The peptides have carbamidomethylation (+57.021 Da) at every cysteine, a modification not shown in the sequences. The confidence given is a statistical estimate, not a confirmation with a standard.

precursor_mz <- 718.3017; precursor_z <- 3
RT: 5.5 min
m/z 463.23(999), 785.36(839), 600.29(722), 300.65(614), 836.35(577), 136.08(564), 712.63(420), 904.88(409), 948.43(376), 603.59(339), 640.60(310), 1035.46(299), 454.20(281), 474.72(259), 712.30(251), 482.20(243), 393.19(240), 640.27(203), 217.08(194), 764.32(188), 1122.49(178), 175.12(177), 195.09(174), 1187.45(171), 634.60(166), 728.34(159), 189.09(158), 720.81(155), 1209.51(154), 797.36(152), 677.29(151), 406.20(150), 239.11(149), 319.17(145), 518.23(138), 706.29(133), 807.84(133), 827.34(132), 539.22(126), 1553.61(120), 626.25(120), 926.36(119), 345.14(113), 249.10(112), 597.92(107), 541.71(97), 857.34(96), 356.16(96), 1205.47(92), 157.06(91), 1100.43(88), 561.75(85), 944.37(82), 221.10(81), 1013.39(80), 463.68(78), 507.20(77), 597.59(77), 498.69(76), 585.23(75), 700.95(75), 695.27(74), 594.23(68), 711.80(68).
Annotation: {"136.08": "imm Y", "175.12": "y1", "189.09": "a2", "195.09": "HG internal", "217.08": "b2", "300.65": "y6^2", "319.17": "y3", "345.14": "b3", "356.16": "y7-17^2", "393.19": "y8^2", "406.20": "y4", "454.20": "a4", "463.23": "y5", "463.68": "b10-18^2", "474.72": "y9^2", "482.20": "b4", "507.20": "b11-18^2", "518.23": "y10^2", "539.22": "b5", "561.75": "y11^2", "594.23": "b13-18^2", "600.29": "y6", "603.59": "y19^3", "626.25": "b6", "640.27": "y13-17^2", "677.29": "y14^2", "695.27": "b7-18", "711.80": "y15-18^2", "712.30": "precursor-18^3", "712.63": "precursor-17^3", "720.81": "y15^2", "728.34": "y7", "764.32": "y16^2", "785.36": "y8", "807.84": "y17^2", "827.34": "y18-18^2", "836.35": "y18^2", "857.34": "b9", "904.88": "y19^2", "926.36": "b10-18", "944.37": "b10", "948.43": "y9", "1013.39": "b11-18", "1035.46": "y10", "1100.43": "b12-18", "1122.49": "y11", "1187.45": "b13-18", "1205.47": "b13", "1553.61": "b16"}
Top hit: SEQHGSSSGSSSSYGQHGSGSR
Confidence in the match: 99%
Elemental formula: C82H125N31O38
Monoisotopic mass: 2151.8802 Da
Backbone bonds with an ion: 19 of 21
Protein match: Hornerin (HRNR, Q86YZ3)
Position in protein: 970-991
Neutral mass: 2151.883 Da

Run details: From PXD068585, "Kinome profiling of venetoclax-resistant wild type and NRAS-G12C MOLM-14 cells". Taxon: Homo sapiens. Sample conditions: strain: MOLM-14; material: cells; genotype: NRAS G12C; extract: multiplexed kinase inhibitor bead enrichment. Cleavage enzyme: trypsin. Data were collected with HCD fragmentation on Q Exactive HF.